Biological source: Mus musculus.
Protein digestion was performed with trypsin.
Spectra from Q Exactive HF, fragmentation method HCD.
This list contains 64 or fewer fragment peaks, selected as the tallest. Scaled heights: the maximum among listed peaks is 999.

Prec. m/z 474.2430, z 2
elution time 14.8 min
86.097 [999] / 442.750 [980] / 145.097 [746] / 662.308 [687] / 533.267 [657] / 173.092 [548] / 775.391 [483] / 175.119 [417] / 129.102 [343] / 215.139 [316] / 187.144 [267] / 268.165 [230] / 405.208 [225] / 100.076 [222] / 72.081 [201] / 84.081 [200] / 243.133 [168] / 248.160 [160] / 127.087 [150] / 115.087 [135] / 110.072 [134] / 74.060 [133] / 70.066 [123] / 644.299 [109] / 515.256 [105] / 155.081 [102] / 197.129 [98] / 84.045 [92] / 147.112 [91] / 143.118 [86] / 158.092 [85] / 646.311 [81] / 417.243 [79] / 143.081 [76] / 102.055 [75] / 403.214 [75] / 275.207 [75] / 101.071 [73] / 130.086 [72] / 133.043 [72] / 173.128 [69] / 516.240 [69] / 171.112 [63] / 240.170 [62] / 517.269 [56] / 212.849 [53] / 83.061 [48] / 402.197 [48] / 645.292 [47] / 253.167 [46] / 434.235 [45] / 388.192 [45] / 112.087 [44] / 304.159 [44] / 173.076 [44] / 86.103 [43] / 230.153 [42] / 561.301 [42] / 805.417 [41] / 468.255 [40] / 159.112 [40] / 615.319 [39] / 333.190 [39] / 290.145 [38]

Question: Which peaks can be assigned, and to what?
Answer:
- 74.060: imm T
- 84.045: imm E-H2O
- 86.097: imm L/I
- 101.071: imm Q
- 102.055: imm E
- 112.087: imm R-NH3
- 145.097: a2
- 155.081: b2-H2O
- 158.092: y1-NH3
- 173.092: b2
- 175.119: y1
- 187.144: int(TL-CO)
- 197.129: int(TL-H2O)
- 215.139: int(TL)
- 243.133: int(LE)
- 268.165: b3-H2O
- 304.159: y2
- 405.208: y3
- 515.256: y4-H2O
- 516.240: y4-NH3
- 533.267: y4
- 644.299: y5-H2O
- 662.308: y5
- 775.391: y6

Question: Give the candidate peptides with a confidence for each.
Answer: ATLEQTER
Assignment confidence: very strong, 99%

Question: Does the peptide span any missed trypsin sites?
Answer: There are none.

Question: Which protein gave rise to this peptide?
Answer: Myosin-2 (Myh2, G3UW82), residues 1697 to 1704 (not unique: other genes encoding it, 3).